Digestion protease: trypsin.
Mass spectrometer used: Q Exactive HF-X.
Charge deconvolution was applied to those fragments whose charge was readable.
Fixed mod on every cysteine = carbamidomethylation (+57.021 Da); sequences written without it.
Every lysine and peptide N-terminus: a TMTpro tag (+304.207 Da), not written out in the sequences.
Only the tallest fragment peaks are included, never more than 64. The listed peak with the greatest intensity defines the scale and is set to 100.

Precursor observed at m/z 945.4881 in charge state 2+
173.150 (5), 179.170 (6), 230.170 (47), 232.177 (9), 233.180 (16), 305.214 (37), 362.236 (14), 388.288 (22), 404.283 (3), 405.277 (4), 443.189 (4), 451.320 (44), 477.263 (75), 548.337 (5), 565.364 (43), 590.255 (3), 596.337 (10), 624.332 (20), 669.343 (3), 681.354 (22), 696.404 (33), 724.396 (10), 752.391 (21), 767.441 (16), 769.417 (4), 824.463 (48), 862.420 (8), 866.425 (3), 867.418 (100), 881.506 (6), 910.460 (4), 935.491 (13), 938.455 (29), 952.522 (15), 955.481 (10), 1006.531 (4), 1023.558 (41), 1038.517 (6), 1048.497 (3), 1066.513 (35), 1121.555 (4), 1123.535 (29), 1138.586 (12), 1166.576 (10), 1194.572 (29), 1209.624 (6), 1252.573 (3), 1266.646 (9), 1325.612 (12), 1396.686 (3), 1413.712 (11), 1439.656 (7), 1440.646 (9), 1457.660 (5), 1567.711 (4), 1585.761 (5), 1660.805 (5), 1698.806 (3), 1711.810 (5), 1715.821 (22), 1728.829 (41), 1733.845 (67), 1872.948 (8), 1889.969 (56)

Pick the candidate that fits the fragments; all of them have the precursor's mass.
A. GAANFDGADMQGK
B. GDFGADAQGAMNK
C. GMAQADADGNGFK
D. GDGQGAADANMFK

Result: B, GDFGADAQGAMNK. Matched b and y ions stand at 6 for A, 23 for B, 3 for C and 5 for D.

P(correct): 0.99
Annotated peaks:
867.418: b6
477.263: b2
1889.969: precursor
824.463: y5
451.320: y1
565.364: y2
1023.558: y7
305.214: cleaved tag
1066.513: b8
696.404: y3
1123.535: b9
1194.572: b10
938.455: b7
681.354: b4
752.391: b5
624.332: b3
767.441: y4
952.522: y6
362.236: b1
935.491: y6-NH3
1138.586: y8
1325.612: b11
1413.712: y11
724.396: a5
1166.576: a10
596.337: a3
1266.646: y10
1439.656: b12
1209.624: y9
1038.517: a8
548.337: y2-NH3
1006.531: y7-NH3
1121.555: y8-NH3
910.460: a7
1048.497: b8-H2O
1396.686: y11-NH3